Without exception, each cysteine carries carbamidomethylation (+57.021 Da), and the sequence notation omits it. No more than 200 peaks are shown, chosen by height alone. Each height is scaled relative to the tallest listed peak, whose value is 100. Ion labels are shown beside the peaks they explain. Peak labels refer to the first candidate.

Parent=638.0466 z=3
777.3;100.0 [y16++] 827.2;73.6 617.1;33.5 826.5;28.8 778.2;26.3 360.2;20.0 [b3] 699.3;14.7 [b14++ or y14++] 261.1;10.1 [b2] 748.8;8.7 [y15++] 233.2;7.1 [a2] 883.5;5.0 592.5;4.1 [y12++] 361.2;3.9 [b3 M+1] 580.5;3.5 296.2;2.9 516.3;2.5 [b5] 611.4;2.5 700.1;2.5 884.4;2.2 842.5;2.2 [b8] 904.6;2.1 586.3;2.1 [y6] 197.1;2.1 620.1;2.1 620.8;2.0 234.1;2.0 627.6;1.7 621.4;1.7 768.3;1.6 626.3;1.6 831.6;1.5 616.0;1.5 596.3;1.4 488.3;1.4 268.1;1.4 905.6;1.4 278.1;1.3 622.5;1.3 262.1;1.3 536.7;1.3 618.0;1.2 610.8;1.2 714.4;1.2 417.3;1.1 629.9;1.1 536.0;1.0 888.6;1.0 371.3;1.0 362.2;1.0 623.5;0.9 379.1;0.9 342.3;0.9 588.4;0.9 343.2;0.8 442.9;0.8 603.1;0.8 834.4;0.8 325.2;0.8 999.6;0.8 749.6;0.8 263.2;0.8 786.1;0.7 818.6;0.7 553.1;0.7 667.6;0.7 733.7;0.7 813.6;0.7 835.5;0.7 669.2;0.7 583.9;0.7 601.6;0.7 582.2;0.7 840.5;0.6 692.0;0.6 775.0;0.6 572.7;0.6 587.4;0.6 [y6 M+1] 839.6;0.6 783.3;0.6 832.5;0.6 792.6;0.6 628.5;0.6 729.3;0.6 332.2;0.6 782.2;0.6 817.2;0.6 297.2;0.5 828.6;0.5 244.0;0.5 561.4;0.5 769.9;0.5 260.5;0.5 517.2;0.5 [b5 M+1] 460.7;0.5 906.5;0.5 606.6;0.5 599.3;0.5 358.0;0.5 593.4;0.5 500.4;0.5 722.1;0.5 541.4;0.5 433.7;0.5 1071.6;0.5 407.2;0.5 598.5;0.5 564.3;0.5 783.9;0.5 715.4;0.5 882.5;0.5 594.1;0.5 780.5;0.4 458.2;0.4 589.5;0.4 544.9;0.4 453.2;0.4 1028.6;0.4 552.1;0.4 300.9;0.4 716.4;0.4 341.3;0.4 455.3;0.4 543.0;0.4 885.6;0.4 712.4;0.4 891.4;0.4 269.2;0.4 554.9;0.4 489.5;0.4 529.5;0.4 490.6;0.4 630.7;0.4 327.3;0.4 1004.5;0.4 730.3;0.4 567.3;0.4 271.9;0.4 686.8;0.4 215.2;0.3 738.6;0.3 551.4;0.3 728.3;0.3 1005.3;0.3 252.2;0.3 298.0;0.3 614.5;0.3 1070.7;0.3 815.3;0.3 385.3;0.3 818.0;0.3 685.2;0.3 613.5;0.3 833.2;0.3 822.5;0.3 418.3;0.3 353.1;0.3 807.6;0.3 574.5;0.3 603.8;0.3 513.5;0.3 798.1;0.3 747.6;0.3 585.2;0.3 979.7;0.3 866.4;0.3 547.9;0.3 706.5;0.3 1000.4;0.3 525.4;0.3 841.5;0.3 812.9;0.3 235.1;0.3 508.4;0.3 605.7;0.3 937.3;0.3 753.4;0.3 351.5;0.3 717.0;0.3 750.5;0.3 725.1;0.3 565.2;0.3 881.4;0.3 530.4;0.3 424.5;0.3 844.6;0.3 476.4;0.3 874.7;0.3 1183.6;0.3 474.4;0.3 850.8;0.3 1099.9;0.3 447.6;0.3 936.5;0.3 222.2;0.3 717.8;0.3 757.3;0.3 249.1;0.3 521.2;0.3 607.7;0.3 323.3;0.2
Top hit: M[Oxidation]LVGVNVLADAVKATLGPK
Posterior probability: 0.99
Other candidates: nothing close
Modifications: oxidation on M1
Backbone bonds with an ion: 7 of 18
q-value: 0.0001
Measured neutral mass: 1911.118 Da
Order not shown by the fragments: M1-L2, N6-V7, A9-K13, A14-K19

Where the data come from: The sample: organism: Azotobacter chroococcum; strain: NCIMB 8003; material: cells. Proteins were cut into peptides with trypsin. Acquisition: CID on Orbitrap Fusion. Fragment m/z values are accurate only to about 0.5.